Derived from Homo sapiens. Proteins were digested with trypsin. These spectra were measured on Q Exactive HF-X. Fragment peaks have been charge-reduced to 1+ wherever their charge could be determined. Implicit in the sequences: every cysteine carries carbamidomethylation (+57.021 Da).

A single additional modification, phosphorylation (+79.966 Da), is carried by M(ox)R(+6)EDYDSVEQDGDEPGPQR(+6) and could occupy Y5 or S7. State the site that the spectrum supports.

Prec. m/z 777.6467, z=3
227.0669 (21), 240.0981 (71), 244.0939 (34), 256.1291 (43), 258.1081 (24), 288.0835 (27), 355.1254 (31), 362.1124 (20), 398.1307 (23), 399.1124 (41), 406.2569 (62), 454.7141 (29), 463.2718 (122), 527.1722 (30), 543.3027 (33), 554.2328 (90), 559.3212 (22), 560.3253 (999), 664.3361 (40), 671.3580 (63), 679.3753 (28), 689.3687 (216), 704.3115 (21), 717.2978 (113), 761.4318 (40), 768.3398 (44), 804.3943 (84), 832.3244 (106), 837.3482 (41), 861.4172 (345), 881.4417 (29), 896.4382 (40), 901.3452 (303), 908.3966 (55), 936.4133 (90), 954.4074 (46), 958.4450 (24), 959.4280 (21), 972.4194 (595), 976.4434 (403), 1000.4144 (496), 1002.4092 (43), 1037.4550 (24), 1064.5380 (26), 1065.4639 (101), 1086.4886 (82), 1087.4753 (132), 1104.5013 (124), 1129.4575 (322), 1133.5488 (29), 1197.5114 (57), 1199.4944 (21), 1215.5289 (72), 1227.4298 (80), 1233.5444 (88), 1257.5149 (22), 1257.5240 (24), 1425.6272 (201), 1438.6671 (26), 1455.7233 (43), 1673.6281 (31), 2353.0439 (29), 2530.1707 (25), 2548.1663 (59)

The site is S7, that is, M(ox)R(+6)EDYDS(ph)VEQDGDEPGPQR(+6). Putting the modification on S7 matches b5 at 717.2978 and b6 at 832.3244; putting it on Y5 does not.

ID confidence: 0.99
What each peak is: 463.27 = y4 | 560.33 = y5 | 689.37 = y6 | 804.39 = y7 | 861.42 = y8 | 976.44 = y9 | 1104.50 = y10 | 1233.54 = y11 | 554.23 = b4 | 717.30 = b5 | 832.32 = b6 | 1227.43 = b9 | 543.30 = y5-17 | 671.36 = y6-18 | 1086.49 = y10-18 | 1087.48 = y10-17 | 1215.53 = y11-18 | 901.35 = b7-98 | 1000.41 = b8-98 | 1129.46 = b9-98 | 1257.51 = b10-98 | 1673.63 = b14-98 | 240.10 = int EQ-18 | 244.09 = int QD | 258.11 = int EQ | 288.08 = int DGD